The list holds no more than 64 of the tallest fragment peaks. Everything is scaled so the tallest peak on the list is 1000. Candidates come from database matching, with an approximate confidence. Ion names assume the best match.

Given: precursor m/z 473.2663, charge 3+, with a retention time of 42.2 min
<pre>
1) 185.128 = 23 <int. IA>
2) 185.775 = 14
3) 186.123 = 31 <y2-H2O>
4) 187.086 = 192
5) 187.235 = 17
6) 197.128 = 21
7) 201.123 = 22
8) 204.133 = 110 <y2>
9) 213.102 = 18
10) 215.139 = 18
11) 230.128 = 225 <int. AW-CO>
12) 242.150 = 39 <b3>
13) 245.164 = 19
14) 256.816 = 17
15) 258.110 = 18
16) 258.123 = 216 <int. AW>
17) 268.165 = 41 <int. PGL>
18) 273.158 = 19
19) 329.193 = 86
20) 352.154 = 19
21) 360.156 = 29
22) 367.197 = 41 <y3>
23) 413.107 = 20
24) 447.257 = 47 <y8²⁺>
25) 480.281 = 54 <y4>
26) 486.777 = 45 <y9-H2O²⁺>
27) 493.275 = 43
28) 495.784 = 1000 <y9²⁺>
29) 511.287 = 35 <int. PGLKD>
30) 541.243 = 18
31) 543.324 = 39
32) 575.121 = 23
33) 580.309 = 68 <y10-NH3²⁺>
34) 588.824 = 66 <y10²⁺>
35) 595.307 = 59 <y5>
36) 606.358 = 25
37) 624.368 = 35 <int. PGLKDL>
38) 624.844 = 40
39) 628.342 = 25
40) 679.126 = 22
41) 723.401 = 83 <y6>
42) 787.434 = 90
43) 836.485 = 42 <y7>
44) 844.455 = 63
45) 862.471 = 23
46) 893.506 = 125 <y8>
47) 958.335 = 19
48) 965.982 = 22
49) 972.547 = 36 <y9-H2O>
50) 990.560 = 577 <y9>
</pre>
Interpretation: GIAWPGLKDLYGK (almost certain, 99%)
Mods: none
Chemical formula: C68H104N16O17
Explained intensity: 75%
Bonds covered: 9 of 12
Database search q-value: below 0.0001
Organism: Chaetomium thermophilum
Measured neutral mass: 1416.777 Da
Order not fixed by the main ion series: G1-A3, G12-K13

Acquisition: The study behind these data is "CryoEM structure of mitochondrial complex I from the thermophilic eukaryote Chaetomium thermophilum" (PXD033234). Sampled organism(s): Thermochaetoides thermophila. Mitochondrial complex I was purified from the thermophilic fungus Chaetomium thermophilum for a cryo-EM structure study. A single proteomic run checks the protein composition of the purified complex. Conditions of this sample: material: purified mitochondrial complex I. The proteins underwent trypsin digestion. The fragmentation method was HCD, and the measurements were made on Orbitrap Fusion Lumos.